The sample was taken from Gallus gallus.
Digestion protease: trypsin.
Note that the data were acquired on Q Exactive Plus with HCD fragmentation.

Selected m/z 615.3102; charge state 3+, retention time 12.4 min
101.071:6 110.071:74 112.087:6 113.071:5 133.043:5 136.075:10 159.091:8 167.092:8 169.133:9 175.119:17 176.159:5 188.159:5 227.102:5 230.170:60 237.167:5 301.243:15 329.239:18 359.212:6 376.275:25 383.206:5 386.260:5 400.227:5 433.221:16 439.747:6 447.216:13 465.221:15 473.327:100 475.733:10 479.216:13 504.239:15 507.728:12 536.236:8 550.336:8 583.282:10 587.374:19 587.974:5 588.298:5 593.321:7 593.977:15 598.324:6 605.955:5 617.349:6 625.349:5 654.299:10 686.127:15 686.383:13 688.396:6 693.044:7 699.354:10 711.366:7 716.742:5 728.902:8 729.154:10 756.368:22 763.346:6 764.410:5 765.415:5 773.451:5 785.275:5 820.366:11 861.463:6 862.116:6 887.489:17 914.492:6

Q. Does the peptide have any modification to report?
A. Yep: a TMT 6/10/11-plex tag on the N-terminus, oxidation on M2 and a TMT 6/10/11-plex tag on K12.

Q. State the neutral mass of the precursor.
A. Applying (m/z − 1.00728) × 3 yields 1842.909 Da.

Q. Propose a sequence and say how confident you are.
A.
1. [TMT6plex]-EM[Oxidation]QEGHGGWNPK[TMT6plex] (confidence 99%)

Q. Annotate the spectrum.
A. 376.275 is y1, 473.327 is y2, 237.167 is y2^2, 587.374 is y3, 773.451 is y4, 887.489 is y6, 359.212 is b1, 763.346 is b4, 820.366 is b5, 479.216 is b6^2, 507.728 is b7^2, 536.236 is b8^2, 756.368 is b5-CH4SO, 593.977 is precursor-CH4SO^3, 101.071 is immonium Q, 110.071 is immonium H, 159.091 is immonium W, 230.170 is intact tag

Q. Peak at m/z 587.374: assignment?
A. m/z 587.374 is due to y3, that is, the last 3 residues (NPK), charge 1+.

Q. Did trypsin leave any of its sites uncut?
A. It has none.

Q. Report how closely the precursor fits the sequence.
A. Since the calculated m/z is 615.3102, the error works out to 0.0 ppm.

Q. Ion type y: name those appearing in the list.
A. y1, y2, y3, y4 and y6.